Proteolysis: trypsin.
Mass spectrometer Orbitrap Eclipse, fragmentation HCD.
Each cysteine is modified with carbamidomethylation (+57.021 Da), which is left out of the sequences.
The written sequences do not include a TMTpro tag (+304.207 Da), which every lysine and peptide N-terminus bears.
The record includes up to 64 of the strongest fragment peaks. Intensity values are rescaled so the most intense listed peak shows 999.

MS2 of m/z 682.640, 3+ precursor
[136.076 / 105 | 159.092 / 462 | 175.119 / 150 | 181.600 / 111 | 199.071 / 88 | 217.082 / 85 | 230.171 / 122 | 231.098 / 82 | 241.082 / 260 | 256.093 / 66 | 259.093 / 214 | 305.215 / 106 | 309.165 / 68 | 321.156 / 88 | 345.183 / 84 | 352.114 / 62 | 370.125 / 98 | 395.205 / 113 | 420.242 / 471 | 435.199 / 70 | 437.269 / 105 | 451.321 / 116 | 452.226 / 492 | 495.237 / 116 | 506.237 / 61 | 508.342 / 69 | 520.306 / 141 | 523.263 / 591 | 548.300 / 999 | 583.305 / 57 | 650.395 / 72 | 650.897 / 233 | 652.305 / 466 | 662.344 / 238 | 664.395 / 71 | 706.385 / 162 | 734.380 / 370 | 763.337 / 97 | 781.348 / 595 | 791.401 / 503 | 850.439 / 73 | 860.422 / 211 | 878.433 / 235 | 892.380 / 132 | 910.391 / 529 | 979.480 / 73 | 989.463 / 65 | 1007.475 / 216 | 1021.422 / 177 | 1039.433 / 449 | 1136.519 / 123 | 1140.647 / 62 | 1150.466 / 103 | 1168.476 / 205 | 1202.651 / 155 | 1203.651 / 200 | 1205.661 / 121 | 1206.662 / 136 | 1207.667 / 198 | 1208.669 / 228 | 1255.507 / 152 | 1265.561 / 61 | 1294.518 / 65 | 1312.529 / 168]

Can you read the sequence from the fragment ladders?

Precursor record: m/z 682.640 | charge 3+ | neutral mass 2044.898 Da.

y series, read from the C-terminus, starting from water plus a proton (19.018):
y1 175.119: +156.101 = R
y3 395.205: +220.086 = maybe G + Y; order not shown
y4 452.226: +57.021 = G
y5 523.263: +71.037 = A
y6 652.305: +129.042 = E
y7 781.348: +129.043 = E
y8 910.391: +129.043 = E
y9 1039.433: +129.042 = E
y10 1168.476: +129.043 = E
y11 1255.507: +87.031 = S
y12 1312.529: +57.022 = G
Subtracting the last y ion from MH+: 733.38 = a gap, left open

b series from the N-terminal end, starting value H+ (1.007):
b1 420.242: +419.235 = D with the terminal +304.21
b2 548.300: +128.058 = Q
b3 734.380: +186.080 = W
b4 791.401: +57.021 = G
b5 878.433: +87.032 = S
b6 1007.475: +129.042 = E
b7 1136.519: +129.044 = E
b8 1265.561: +129.042 = E

These singly charged ions give only part of the sequence: DQWGSEEEEEAG{220.086}R.

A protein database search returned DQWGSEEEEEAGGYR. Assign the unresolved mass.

220.086 Da is GY, whose residues add up to 220.085.
Total: 2044.893 Da calculated, 2044.898 Da from the precursor.

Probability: 0.99
Identified fragments:
136.076 Y immonium
159.092 W immonium
175.119 y1
199.071 internal SE-H2O
217.082 internal SE
231.098 internal EE-CO
241.082 internal EE-H2O
259.093 internal EE
305.215 whole tag
321.156 y2-NH3
395.205 y3
420.242 b1
435.199 y4-NH3
452.226 y4
506.237 y5-NH3
520.306 a2
523.263 y5
548.300 b2
652.305 y6
706.385 a3
734.380 b3
763.337 y7-H2O
781.348 y7
791.401 b4
850.439 a5
860.422 b5-H2O
878.433 b5
892.380 y8-H2O
910.391 y8
979.480 a6
989.463 b6-H2O
1007.475 b6
1021.422 y9-H2O
1039.433 y9
1136.519 b7
1150.466 y10-H2O
1168.476 y10
1255.507 y11
1265.561 b8
1294.518 y12-H2O
1312.529 y12